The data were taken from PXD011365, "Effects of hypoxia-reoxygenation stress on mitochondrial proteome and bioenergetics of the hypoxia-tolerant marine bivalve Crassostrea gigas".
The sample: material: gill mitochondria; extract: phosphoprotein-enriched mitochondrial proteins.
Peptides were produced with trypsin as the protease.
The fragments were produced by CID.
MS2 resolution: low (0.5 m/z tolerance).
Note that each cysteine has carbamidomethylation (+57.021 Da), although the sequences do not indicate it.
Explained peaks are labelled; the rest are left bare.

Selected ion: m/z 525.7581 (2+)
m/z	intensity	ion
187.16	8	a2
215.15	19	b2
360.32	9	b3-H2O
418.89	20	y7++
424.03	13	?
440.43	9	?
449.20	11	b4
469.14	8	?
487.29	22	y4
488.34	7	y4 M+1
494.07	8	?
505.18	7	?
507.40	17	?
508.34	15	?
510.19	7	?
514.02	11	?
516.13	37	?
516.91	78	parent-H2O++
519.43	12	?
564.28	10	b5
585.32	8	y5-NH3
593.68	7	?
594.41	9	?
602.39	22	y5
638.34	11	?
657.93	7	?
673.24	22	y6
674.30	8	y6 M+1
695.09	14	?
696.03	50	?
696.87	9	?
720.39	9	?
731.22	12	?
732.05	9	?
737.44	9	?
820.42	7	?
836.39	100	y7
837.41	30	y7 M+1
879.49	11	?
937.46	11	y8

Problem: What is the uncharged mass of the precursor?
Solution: Applying (m/z − 1.00728) × 2 yields 1049.502 Da.

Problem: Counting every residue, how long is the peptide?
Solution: Number of residues: 9.

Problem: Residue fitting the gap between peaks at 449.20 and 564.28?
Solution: The residue mass of aspartate (D) is 115.03, which matches the gap of 115.08.

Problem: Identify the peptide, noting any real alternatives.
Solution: ITYADPENK (confident, 99%)

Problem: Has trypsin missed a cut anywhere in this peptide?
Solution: Count: 0.

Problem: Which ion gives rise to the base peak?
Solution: The ion y7 accounts for m/z 836.39: the last 7 residues (YADPENK), charge 1+.